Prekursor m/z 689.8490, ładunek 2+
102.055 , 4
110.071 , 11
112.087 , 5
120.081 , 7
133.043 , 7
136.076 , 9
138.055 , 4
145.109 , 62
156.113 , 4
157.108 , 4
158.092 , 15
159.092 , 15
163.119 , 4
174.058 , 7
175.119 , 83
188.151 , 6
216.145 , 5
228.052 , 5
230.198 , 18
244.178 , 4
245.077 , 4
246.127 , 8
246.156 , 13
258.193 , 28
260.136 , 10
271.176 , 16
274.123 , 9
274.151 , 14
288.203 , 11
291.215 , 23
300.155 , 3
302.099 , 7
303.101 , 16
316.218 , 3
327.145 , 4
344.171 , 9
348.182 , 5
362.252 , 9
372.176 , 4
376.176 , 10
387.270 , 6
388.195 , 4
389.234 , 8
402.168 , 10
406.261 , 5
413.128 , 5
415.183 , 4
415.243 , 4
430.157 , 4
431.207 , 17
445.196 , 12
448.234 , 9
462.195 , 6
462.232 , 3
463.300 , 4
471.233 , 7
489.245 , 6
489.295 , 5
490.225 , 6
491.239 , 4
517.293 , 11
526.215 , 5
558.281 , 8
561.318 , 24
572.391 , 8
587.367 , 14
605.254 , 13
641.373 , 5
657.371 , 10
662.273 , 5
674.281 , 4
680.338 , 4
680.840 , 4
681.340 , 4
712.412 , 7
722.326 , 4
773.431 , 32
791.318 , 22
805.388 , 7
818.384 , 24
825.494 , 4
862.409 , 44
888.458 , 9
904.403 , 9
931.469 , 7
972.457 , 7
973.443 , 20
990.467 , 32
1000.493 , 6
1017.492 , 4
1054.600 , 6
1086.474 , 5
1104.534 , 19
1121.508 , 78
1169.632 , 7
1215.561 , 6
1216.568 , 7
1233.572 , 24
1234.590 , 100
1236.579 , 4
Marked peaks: 175.119 -> y1; 1121.508 -> y9; 145.109 -> intact tag; 862.409 -> y7; 990.467 -> y8; 258.193 -> b1; 561.318 -> y4; 818.384 -> b6; 973.443 -> y8-NH3; 230.198 -> a1; 431.207 -> y3-NH3; 271.176 -> y2-NH3; 158.092 -> y1-NH3; 288.203 -> y2; 517.293 -> b3; 448.234 -> y3; 389.234 -> b2; 133.043 -> immonium C(cam); 302.099 -> int. GDE; 805.388 -> y6; 931.469 -> b7; 972.457 -> y8-H2O; 489.295 -> a3; 112.087 -> immonium R-NH3; 415.183 -> int. GDEI; 681.340 -> p-NH3++; 680.840 -> p-H2O++; 430.157 -> int. QGDE; 157.108 -> y1-H2O; 102.055 -> immonium E
Assignment: [+144.1021]-LMQGDEIC[+57.0215]LR - high, 99%
Elemental formula: C54[13C]3H99N16[15N]O18S2 | Calculated mass: 1377.6866 Da | Mass error: -2.3 ppm | Cleavages seen: 8 of 9 | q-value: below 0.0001 | Stretches of unproven order: D5-E6

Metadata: The analysed material came from Mus musculus. Sample conditions: material: sperm; itraq mix: Cmtm4 knockout and wild type. Enzyme used for proteolysis: trypsin. The instrument in this experiment was Q Exactive.